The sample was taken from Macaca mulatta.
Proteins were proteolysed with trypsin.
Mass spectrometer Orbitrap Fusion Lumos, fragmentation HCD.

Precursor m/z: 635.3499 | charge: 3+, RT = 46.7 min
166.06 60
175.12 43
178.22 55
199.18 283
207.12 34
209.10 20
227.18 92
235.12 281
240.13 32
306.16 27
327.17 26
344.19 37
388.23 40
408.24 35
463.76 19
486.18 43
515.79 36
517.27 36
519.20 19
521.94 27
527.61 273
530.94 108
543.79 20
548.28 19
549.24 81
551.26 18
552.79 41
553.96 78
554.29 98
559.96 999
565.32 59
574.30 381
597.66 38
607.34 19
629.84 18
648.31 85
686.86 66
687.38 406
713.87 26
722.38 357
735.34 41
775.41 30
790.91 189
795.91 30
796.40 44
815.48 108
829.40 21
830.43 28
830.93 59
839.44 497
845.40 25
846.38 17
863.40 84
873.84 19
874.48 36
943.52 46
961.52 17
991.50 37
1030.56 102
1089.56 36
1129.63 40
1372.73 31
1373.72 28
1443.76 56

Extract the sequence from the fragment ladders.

Precursor record: m/z 635.3499 | charge 3+ | neutral mass 1903.028 Da.

Reading the y ions from the C-terminus, with water plus a proton (19.018) as the start:
y1 175.12: +156.10 = R
y3 388.23: +213.11 = a gap consistent with G + R, or N + V
y4 517.27: +129.04 = E
y5 574.30: +57.03 = G
y6 687.38: +113.08 = L/I
y7 815.48: +128.10 = K
y8 943.52: +128.04 = Q
y9 1030.56: +87.04 = S
y10 1129.63: +99.07 = V
y12 1372.73: +243.10 = a gap consistent with D + Q, or E + N, or G + W
y13 1443.76: +71.03 = A
Last y ion to MH+: 460.28 = an unread stretch

With a proton (1.007) as the starting point, the b ladder from the N-terminus reads:
b2 227.18: +226.17 = maybe L/I + L/I
b ion 775.41: +548.23 = an unread stretch
b ion 874.48: +99.07 = V
b ion 961.52: +87.04 = S

From b 227.18, y 1443.76 and the neutral mass: 234.10 = a gap consistent with A + Y, or F + S, or H + P

What the steps support is [gap 226.17][gap 234.10]A[gap 243.10]VSQKLGE[gap 213.11]R; they leave the rest open. L stands for leucine or isoleucine, which have the same mass.

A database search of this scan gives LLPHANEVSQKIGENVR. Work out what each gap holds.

LL weighs 226.168, for the gap of 226.17.
PH weighs 234.112, for the gap of 234.10.
NE weighs 243.086, for the gap of 243.10.
NV weighs 213.111, for the gap of 213.11.
Calculated mass 1903.028 Da; observed 1903.028 Da.

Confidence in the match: very strong
Peak labels: 175.12 = y_1 | 388.23 = y_3 | 517.27 = y_4 | 574.30 = y_5 | 687.38 = y_6 | 344.19 = y_6(2+) | 815.48 = y_7 | 408.24 = y_7(2+) | 943.52 = y_8 | 1030.56 = y_9 | 515.79 = y_9(2+) | 1129.63 = y_10 | 565.32 = y_10(2+) | 629.84 = y_11(2+) | 1372.73 = y_12 | 686.86 = y_12(2+) | 1443.76 = y_13 | 722.38 = y_13(2+) | 790.91 = y_14(2+) | 527.61 = y_14(3+) | 839.44 = y_15(2+) | 559.96 = y_15(3+) | 597.66 = y_16(3+) | 227.18 = b_2 | 775.41 = b_7 | 874.48 = b_8 | 961.52 = b_9 | 1089.56 = b_10 | 713.87 = y_13-NH3(2+) | 830.43 = y_15-H2O(2+) | 830.93 = y_15-NH3(2+) | 199.18 = a_2 | 207.12 = PH-CO internal | 209.10 = HA internal | 235.12 = PH internal | 306.16 = PHA internal | 549.24 = PHANE internal | 648.31 = PHANEV internal